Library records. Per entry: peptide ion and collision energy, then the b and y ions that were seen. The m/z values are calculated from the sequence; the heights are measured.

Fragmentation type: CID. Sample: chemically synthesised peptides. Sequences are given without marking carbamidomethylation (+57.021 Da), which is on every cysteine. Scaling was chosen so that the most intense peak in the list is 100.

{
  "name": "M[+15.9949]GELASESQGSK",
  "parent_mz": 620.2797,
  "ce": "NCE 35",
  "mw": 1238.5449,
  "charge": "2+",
  "msms": [[205.064,16,"b2"],[234.145,2,"y2"],[291.166,8,"y3"],[318.153,1,"y6++"],[334.107,45,"b3"],[397.188,1,"y8++"],[419.225,9,"y4"],[447.191,22,"b4"],[506.257,19,"y5"],[518.228,36,"b5"],[518.251,36,"y10++"],[605.260,6,"b6"],[635.299,19,"y6"],[722.332,100,"y7"],[734.303,8,"b7"],[793.369,86,"y8"],[821.335,2,"b8"],[906.453,77,"y9"],[949.393,7,"b9"],[1006.415,3,"b10"],[1035.495,7,"y10"],[1092.517,3,"y11"],[1093.447,5,"b11"]]
}

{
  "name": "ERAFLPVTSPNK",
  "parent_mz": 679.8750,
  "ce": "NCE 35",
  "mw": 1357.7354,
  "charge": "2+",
  "msms": [[261.156,6,"y2"],[286.151,5,"b2"],[323.182,8,"y6++"],[357.700,5,"b6++"],[358.208,45,"y3"],[371.708,1,"y7++"],[407.235,2,"b7++"],[428.250,3,"y8++"],[445.241,22,"y4"],[457.758,1,"b8++"],[501.274,1,"b9++"],[504.257,7,"b4"],[546.288,21,"y5"],[606.822,6,"b11++"],[615.354,100,"y11++"],[617.341,55,"b5"],[645.357,3,"y6"],[714.393,3,"b6"],[742.409,53,"y7"],[813.462,37,"b7"],[855.493,6,"y8"],[914.509,23,"b8"],[1001.541,61,"b9"],[1002.562,27,"y9"],[1073.599,12,"y10"],[1098.594,1,"b10"],[1212.637,12,"b11"],[1229.700,1,"y11"]]
}

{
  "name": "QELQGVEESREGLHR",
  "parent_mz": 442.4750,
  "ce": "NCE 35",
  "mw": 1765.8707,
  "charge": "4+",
  "msms": [[156.593,1,"y2++"],[175.119,1,"y1"],[204.447,1,"y5+++"],[213.135,1,"y3++"],[241.645,6,"y4++"],[256.481,1,"y6+++"],[258.108,1,"b2"],[285.491,2,"y7+++"],[306.167,1,"y5++"],[312.178,1,"y2"],[328.505,6,"y8+++"],[371.193,17,"b3"],[371.520,17,"y9+++"],[384.217,2,"y6++"],[404.542,8,"y10+++"],[423.550,55,"y11+++"],[425.262,3,"y3"],[427.733,8,"y7++"],[466.236,10,"y12+++"],[482.283,6,"y4"],[492.254,34,"y8++"],[499.251,3,"b4"],[503.930,10,"y13+++"],[531.594,1,"b14+++"],[546.945,1,"y14+++"],[556.776,100,"y9++"],[606.310,4,"y10++"],[611.326,1,"y5"],[634.821,12,"y11++"],[643.305,1,"b11++"],[655.341,3,"b6"],[671.815,1,"b12++"],[698.850,1,"y12++"],[728.357,1,"b13++"],[755.392,1,"y13++"],[767.427,1,"y6"],[784.384,1,"b7"],[913.426,1,"b8"]]
}

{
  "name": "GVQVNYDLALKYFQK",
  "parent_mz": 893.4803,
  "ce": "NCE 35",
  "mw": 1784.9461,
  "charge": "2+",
  "msms": [[275.171,7,"y2"],[285.156,26,"b3"],[384.224,15,"b4"],[422.240,33,"y3"],[449.263,1,"y7++"],[498.267,7,"b5"],[563.319,4,"y9++"],[585.303,100,"y4"],[601.332,2,"b11++"],[661.330,19,"b6"],[682.864,3,"b12++"],[701.872,28,"y11++"],[713.398,81,"y5"],[751.406,76,"y12++"],[756.398,3,"b13++"],[776.357,20,"b7"],[815.435,55,"y13++"],[820.428,14,"b14++"],[826.482,58,"y6"],[864.970,6,"y14++"],[897.519,16,"y7"],[960.479,30,"b9"],[1010.603,92,"y8"],[1073.563,49,"b10"],[1125.630,77,"y9"],[1201.658,14,"b11"],[1288.694,63,"y10"],[1364.721,39,"b12"],[1402.737,99,"y11"],[1501.805,34,"y12"],[1511.789,31,"b13"],[1629.864,3,"y13"],[1639.848,17,"b14"]]
}

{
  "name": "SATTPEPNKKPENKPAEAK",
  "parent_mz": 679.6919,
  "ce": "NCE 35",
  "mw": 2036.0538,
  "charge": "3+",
  "msms": [[218.150,5,"y2"],[260.124,2,"b3"],[322.192,1,"y6++"],[347.193,1,"y3"],[361.172,1,"b4"],[379.214,1,"y7++"],[418.230,1,"y4"],[458.225,1,"b5"],[492.261,10,"y9++"],[515.282,3,"y5"],[527.780,1,"b10++"],[556.309,3,"y10++"],[576.306,1,"b11++"],[587.267,3,"b6"],[620.356,1,"y11++"],[640.828,2,"b12++"],[643.377,1,"y6"],[697.849,1,"b13++"],[725.904,20,"y13++"],[757.420,3,"y7"],[761.897,4,"b14++"],[790.426,2,"y14++"],[798.363,1,"b8"],[810.423,1,"b15++"],[838.952,100,"y15++"],[845.942,1,"b16++"],[886.463,1,"y8"],[889.476,15,"y16++"],[910.463,55,"b17++"],[926.458,1,"b9"],[940.000,13,"y17++"],[945.981,8,"b18++"],[983.516,10,"y9"],[1054.553,4,"b10"],[1111.611,1,"y10"],[1280.648,1,"b12"],[1394.691,1,"b13"]]
}

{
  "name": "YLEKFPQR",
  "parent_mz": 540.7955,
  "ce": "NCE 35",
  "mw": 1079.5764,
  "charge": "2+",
  "msms": [[175.119,8,"y1"],[274.153,1,"y4++"],[277.155,38,"b2"],[303.178,2,"y2"],[338.200,6,"y5++"],[341.184,1,"b5++"],[400.230,96,"y3"],[402.722,33,"y6++"],[406.197,25,"b3"],[453.740,1,"b7++"],[459.264,32,"y7++"],[534.292,8,"b4"],[547.299,80,"y4"],[675.394,69,"y5"],[681.361,36,"b5"],[778.413,1,"b6"],[804.436,100,"y6"],[906.472,6,"b7"],[917.520,3,"y7"]]
}

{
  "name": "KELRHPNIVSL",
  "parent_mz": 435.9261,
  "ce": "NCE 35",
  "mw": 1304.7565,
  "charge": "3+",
  "msms": [[129.576,1,"b2++"],[132.102,4,"y1"],[186.118,1,"b3++"],[219.134,19,"y2"],[258.145,1,"b2"],[264.169,1,"b4++"],[318.202,1,"y3"],[332.698,2,"b5++"],[371.229,1,"b3"],[381.224,1,"b6++"],[390.224,1,"y7++"],[431.286,1,"y4"],[438.246,1,"b7++"],[468.275,1,"y8++"],[524.817,1,"y9++"],[527.330,1,"b4"],[544.322,100,"b9++"],[587.838,85,"b10++"],[642.382,1,"y6"],[664.389,1,"b5"],[761.442,1,"b6"],[779.441,1,"y7"],[875.485,1,"b7"],[1048.626,1,"y9"]]
}

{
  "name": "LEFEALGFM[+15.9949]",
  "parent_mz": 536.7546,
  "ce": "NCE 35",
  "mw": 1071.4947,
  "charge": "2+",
  "msms": [[166.053,7,"y1"],[243.134,2,"b2"],[313.122,2,"y2"],[370.143,67,"y3"],[390.202,2,"b3"],[483.227,16,"y4"],[519.245,16,"b4"],[554.264,8,"y5"],[590.282,16,"b5"],[683.307,2,"y6"],[703.366,100,"b6"],[760.388,3,"b7"],[830.375,1,"y7"],[907.456,7,"b8"],[959.418,1,"y8"]]
}